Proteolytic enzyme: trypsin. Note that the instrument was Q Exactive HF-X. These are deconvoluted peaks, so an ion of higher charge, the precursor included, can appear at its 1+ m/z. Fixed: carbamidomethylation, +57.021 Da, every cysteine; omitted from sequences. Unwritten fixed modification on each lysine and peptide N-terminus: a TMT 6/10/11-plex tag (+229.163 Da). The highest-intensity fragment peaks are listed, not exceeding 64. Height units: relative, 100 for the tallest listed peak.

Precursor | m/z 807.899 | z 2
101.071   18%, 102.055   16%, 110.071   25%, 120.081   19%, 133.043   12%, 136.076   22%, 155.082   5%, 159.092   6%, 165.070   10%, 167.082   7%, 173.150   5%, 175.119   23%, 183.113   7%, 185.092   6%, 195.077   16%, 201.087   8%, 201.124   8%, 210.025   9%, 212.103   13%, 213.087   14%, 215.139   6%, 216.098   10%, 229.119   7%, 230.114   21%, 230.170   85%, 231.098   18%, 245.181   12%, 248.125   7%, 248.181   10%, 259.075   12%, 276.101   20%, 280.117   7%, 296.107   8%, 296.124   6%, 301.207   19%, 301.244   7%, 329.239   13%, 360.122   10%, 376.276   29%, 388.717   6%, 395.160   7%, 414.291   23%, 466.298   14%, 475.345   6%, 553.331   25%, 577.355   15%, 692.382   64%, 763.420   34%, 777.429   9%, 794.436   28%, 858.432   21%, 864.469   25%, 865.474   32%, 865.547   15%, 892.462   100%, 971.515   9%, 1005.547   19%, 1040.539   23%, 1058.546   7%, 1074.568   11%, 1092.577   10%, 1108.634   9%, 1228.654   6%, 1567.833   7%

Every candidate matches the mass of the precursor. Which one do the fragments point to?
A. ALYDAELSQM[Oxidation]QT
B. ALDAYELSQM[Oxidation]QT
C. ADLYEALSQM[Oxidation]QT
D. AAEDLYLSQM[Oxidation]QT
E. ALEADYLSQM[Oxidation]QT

A; ALYDAELSQM[Oxidation]QT.

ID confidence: 0.99
Assignments:
- 248.125: y2
- 395.160: y3
- 301.207: b1
- 414.291: b2
- 577.355: b3
- 692.382: b4
- 763.420: b5
- 892.462: b6
- 1005.547: b7
- 1092.577: b8
- 102.055: y1-H2O
- 230.114: y2-H2O
- 231.098: y2-NH3
- 1074.568: b8-H2O
- 864.469: a6
- 101.071: Q immonium
- 136.076: Y immonium
- 230.170: whole tag